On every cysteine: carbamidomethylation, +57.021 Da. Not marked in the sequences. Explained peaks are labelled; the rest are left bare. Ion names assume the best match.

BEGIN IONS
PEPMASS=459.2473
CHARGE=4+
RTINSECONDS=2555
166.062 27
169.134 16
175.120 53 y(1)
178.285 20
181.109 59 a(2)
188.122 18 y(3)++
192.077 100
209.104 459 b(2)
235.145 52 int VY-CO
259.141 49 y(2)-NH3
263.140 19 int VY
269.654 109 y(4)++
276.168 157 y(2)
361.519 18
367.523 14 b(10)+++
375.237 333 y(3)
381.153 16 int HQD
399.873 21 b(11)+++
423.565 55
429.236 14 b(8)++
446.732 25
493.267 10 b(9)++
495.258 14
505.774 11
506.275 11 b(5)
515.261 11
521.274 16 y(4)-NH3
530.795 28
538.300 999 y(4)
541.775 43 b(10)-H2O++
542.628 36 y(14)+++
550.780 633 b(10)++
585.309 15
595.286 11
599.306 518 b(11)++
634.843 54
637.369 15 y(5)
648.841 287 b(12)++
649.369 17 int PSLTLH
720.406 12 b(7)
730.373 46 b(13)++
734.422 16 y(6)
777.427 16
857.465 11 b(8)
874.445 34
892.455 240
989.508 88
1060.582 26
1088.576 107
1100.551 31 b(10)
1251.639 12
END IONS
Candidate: AHPSLTLHQDPVYVTR
Conf.: 99%
Error: +3.7 ppm
Intensity explained: 81%
Cleavages seen: 11 of 15
Protein: PEP-dependent dihydroxyacetone kinase, dihydroxyacetone-binding subunit DhaK (dhaK, P76015)
Protein's organism: Escherichia coli

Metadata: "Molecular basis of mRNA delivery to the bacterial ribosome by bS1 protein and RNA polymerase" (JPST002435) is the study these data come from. The sample is from Escherichia coli. The study examines how the 30S ribosomal subunit is recruited to mRNAs by ribosomal protein bS1 and RNA polymerase, combining cryo-EM, single-molecule fluorescence and whole-cell cross-linking mass spectrometry. These runs are peptide size-exclusion fractions of one cross-linked E. coli sample enriched by RNA polymerase (RpoB) pull-down, each injected once or twice. Sample details: fraction: peptide SEC fraction 10. Proteins were subjected to digestion with trypsin. Acquired on Orbitrap Fusion Lumos with HCD.